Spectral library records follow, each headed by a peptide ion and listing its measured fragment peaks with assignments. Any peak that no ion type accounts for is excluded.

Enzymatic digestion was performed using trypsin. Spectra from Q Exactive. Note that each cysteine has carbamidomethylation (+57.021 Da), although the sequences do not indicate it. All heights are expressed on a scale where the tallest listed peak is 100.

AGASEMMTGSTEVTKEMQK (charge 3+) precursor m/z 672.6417
101.070 = 25.9 <a2>
102.055 = 20.8 <imm. E>
104.053 = 40.5 <imm. M>
129.066 = 100.0 <b2>
129.102 = 54.7 <y1-H2O>
130.086 = 24.9 <y1-NH3>
147.113 = 31.3 <y1>
198.087 = 16.9 <internal-GAS-H2O>
200.103 = 37.7 <b3>
216.099 = 16.7 <internal-GAS>
257.161 = 8.2 <y2-H2O>
258.145 = 19.7 <y2-NH3>
269.125 = 11.5 <b4-H2O>
287.135 = 7.7 <b4>
348.122 = 20.9 <internal-SEM>
406.213 = 18.4 <y3>
535.256 = 12.2 <y4>
619.307 = 7.4 <y11++>
663.347 = 9.9 <y5>
669.831 = 13.8 <y12++>
764.393 = 38.2 <y6>
863.460 = 21.1 <y7>
992.505 = 12.8 <y8>
1093.543 = 9.0 <y9>
1237.603 = 10.6 <y11>
1338.657 = 11.2 <y12>
Estimated confidence: secure, 99%

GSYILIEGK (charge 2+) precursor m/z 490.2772
102.056 = 7.6 <imm. E>
117.066 = 3.0 <a2>
129.102 = 22.1 <y1-H2O>
130.086 = 7.2 <y1-NH3>
136.076 = 100.0 <imm. Y>
147.113 = 12.3 <y1>
186.123 = 3.0 <y2-H2O>
204.134 = 22.7 <y2>
290.113 = 15.0 <b3-H2O>
308.123 = 2.5 <b3>
315.167 = 22.5 <y3-H2O>
333.177 = 16.8 <y3>
446.260 = 10.4 <y4>
559.345 = 21.2 <y5>
672.432 = 3.7 <y6>
Estimated confidence: secure, 99%